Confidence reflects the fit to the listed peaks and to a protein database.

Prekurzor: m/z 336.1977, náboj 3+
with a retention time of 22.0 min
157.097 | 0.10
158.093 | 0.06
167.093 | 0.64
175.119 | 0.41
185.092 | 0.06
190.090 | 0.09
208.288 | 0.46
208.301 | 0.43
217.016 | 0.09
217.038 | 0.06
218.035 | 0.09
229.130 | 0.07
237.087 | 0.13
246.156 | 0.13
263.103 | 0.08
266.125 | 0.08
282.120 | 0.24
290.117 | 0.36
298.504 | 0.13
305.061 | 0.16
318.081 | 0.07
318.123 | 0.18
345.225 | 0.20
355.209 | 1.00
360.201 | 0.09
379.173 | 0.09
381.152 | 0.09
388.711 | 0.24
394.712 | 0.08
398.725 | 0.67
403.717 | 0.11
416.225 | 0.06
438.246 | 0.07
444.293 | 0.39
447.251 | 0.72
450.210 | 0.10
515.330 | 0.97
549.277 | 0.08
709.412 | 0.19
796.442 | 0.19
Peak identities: {"y1 +R": 175.119, "y2 +A": 246.156, "y3 +V": 345.225, "y4 +V": 444.293, "y5 +A": 515.330, "y6 +H(+57.02)": 709.412, "y6²⁺": 355.209, "y7 +S": 796.442, "y7²⁺": 398.725, "y8²⁺ +P": 447.251, "y8³⁺": 298.504, "y1-NH3": 158.093, "y2-NH3": 229.130, "y8-H2O²⁺": 438.246, "int(PS-CO)": 157.097, "int(PS)": 185.092, "int(H(+57.02)A)": 266.125, "int(SH(+57.02))": 282.120, "int(PSH(+57.02))": 379.173, "int(PSH(+57.02)A)": 450.210, "int(PSH(+57.02)AV)": 549.277}
Proposed peptide: IPSH(+57.02)AVVAR
P(correct): 90%
Next best: n/a
PTMs: carbamidomethylation on H4 | Molecular formula: C44H75N15O12 | Explained intensity: 63% | Source protein: Serotransferrin (Tf, Q921I1) | Protein positions: 265-273 | Taxon: Mus musculus | Residues whose order the peaks leave open: none

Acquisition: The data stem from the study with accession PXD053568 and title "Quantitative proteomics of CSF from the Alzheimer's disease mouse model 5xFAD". The sample analysed here came from Mus musculus. The study tests how amyloid pathology in the 5xFAD Alzheimer's disease mouse model changes the cerebrospinal fluid proteome, using an improved CSF collection method. CSF from 7-month-old 5xFAD mice and wild-type littermates (n = 5 each) was analysed by label-free LC-MS/MS with both data-dependent and data-independent acquisition. The sample: material: cerebrospinal fluid. Protease: trypsin. Instrument = Q Exactive HF; fragmentation = HCD.